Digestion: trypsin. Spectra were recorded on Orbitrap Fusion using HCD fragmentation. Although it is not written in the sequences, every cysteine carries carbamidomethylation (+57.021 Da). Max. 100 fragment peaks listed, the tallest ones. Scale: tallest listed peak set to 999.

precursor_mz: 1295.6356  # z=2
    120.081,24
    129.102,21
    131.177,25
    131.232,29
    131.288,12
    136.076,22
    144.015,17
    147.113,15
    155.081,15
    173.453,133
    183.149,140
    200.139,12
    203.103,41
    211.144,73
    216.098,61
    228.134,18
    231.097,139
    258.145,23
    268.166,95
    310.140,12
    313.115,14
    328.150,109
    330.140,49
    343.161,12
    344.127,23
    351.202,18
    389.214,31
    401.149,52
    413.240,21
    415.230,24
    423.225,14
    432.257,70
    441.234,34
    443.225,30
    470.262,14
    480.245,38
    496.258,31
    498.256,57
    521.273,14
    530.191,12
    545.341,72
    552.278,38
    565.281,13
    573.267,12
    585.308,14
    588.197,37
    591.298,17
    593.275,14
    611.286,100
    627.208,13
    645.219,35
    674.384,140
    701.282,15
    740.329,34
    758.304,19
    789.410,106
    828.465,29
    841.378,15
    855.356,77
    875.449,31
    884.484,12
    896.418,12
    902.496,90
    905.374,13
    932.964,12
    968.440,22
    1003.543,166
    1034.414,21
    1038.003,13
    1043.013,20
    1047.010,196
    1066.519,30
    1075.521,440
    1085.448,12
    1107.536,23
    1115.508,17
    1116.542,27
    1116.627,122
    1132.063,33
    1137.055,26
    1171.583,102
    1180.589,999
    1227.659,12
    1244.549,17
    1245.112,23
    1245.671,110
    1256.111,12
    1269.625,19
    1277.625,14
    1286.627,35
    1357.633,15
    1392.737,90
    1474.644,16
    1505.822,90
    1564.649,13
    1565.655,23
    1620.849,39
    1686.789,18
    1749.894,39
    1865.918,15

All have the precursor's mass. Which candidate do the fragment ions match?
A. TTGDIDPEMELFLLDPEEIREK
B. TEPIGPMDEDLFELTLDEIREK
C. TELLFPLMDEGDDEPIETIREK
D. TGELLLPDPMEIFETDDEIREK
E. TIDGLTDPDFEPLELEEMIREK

Option B, TEPIGPMDEDLFELTLDEIREK. Matched b and y fragment ions: 6 for A, 27 for B, 6 for C, 6 for D and 4 for E.

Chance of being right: 99%
Peak annotations:
* 120.081 = F immonium
* 129.102 = y1-H2O
* 147.113 = y1
* 155.081 = GP internal
* 183.149 = PI-CO internal
* 203.103 = a2
* 211.144 = PI internal
* 231.097 = b2
* 258.145 = y2-H2O
* 268.166 = PIG internal
* 310.140 = b3-H2O
* 328.150 = b3
* 344.127 = PMD internal
* 401.149 = GPMD internal
* 413.240 = a4
* 415.230 = y3-NH3
* 423.225 = b4-H2O
* 432.257 = y3
* 441.234 = b4
* 470.262 = a5
* 480.245 = b5-H2O
* 496.258 = PIGPM internal
* 498.256 = b5
* 545.341 = y4
* 588.197 = PMDED internal
* 611.286 = PIGPMD internal
* 674.384 = y5
* 701.282 = PMDEDL internal
* 789.410 = y6
* 841.378 = b8
* 875.449 = y14++
* 884.484 = y7-H2O
* 902.496 = y7
* 932.964 = y15++
* 1003.543 = y8
* 1038.003 = y17-H2O++
* 1047.010 = y17++
* 1066.519 = y18-H2O++
* 1075.521 = y18++
* 1085.448 = b10
* 1116.627 = y9
* 1132.063 = y19++
* 1171.583 = y20-H2O++
* 1180.589 = y20++
* 1227.659 = y10-H2O
* 1245.112 = y21++
* 1245.671 = y10
* 1286.627 = precursor-H2O++
* 1392.737 = y11
* 1474.644 = b13
* 1505.822 = y12
* 1620.849 = y13
* 1749.894 = y14